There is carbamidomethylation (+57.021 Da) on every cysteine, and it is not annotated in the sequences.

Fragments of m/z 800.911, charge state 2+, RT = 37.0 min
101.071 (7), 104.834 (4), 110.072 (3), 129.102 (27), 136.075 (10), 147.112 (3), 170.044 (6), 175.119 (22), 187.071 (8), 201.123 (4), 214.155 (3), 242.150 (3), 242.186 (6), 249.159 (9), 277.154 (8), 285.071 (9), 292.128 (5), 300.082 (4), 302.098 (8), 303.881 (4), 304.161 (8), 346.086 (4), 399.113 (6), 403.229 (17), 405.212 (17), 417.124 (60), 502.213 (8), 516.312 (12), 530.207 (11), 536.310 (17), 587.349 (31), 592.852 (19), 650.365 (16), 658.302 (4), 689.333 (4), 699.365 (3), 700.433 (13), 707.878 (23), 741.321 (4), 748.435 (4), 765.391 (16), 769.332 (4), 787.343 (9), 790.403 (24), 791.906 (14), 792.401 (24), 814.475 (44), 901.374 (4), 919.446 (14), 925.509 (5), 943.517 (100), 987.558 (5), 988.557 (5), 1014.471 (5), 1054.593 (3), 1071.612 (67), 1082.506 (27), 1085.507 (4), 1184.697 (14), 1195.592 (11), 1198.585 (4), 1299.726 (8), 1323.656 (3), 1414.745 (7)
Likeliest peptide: AN[Deamidated]DDLKENIAIVER
Confidence: firm, 98%
Other possibilities: none
Molecular formula: C67H113N19O26
Share of listed intensity explained: 75%
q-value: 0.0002
Precursor neutral mass: 1599.807 Da
Order not fixed by the main ion series: none
Annotated peaks:
101.071 7 none
104.834 4 none
110.072 3 none
129.102 27 none
136.075 10 none
147.112 3 none
170.044 6 b(2)-NH3
175.119 22 y(1)
187.071 8 b(2)
201.123 4 none
214.155 3 none
242.150 3 none
242.186 6 internal-LK
249.159 9 none
277.154 8 none
285.071 9 b(3)-NH3
292.128 5 none
300.082 4 none
302.098 8 b(3)
303.881 4 none
304.161 8 y(2)
346.086 4 internal-N[Deamidated]DD
399.113 6 b(4)-H2O
403.229 17 y(3)
405.212 17 none
417.124 60 b(4)
502.213 8 a(5)
516.312 12 y(4)
530.207 11 b(5)
536.310 17 y(9)^2
587.349 31 y(5)
592.852 19 y(10)^2
650.365 16 y(11)^2
658.302 4 b(6)
689.333 4 none
699.365 3 y(12)-NH3^2
700.433 13 y(6)
707.878 23 y(12)^2
741.321 4 none
748.435 4 none
765.391 16 y(13)^2
769.332 4 b(7)-H2O
787.343 9 b(7)
790.403 24 none
791.906 14 precursor-H2O^2
792.401 24 precursor-NH3^2
814.475 44 y(7)
901.374 4 none
919.446 14 none
925.509 5 y(8)-H2O
943.517 100 y(8)
987.558 5 none
988.557 5 none
1014.471 5 b(9)
1054.593 3 y(9)-NH3
1071.612 67 y(9)
1082.506 27 none
1085.507 4 b(10)
1184.697 14 y(10)
1195.592 11 none
1198.585 4 b(11)
1299.726 8 y(11)
1323.656 3 none
1414.745 7 y(12)

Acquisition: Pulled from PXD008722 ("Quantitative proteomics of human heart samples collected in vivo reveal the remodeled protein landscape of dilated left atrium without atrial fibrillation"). Sample species: Homo sapiens. Experimental condition: material: right atrium biopsy; clinical group: mitral valve regurgitation; fraction: 12. Proteolytic enzyme: trypsin. Recorded with HCD fragmentation (instrument: Q Exactive).